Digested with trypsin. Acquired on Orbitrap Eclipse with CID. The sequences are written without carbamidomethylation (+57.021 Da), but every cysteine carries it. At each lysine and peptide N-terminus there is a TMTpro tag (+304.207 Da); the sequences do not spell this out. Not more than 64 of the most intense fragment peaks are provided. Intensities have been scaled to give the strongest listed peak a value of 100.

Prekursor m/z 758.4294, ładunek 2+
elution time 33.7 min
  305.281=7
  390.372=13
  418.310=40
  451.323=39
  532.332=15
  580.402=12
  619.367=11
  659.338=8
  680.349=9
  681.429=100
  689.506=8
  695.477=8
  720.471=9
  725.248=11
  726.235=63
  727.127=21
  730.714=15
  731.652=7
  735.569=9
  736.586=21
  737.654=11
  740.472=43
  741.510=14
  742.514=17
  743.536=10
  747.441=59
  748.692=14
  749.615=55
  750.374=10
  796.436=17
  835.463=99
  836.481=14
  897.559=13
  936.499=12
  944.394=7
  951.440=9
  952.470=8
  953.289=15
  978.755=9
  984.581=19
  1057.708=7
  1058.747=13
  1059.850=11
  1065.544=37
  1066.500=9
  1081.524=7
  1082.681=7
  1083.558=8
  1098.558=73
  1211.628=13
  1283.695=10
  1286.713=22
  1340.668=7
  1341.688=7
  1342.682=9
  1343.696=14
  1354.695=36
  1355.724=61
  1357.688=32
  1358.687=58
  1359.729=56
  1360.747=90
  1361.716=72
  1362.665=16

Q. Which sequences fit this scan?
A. INSTDTEK, 99%

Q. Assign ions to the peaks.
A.
| m/z | ion |
|---|---|
| 451.32 | y1 |
| 681.43 | y3 |
| 796.44 | y4 |
| 1098.56 | y7 |
| 418.31 | b1 |
| 532.33 | b2 |
| 619.37 | b3 |
| 835.46 | b5 |
| 936.50 | b6 |
| 1065.54 | b7 |
| 1081.52 | y7-NH3 |

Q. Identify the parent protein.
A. Solute carrier family 12 member 5 (SLC12A5, Q9H2X9), residues 52 to 59.

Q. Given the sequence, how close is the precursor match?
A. Theory gives m/z 758.4291; the error is then +0.3 ppm.

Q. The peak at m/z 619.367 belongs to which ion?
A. The signal at m/z 619.367 corresponds to b3, namely the first 3 residues (INS), charge 1+.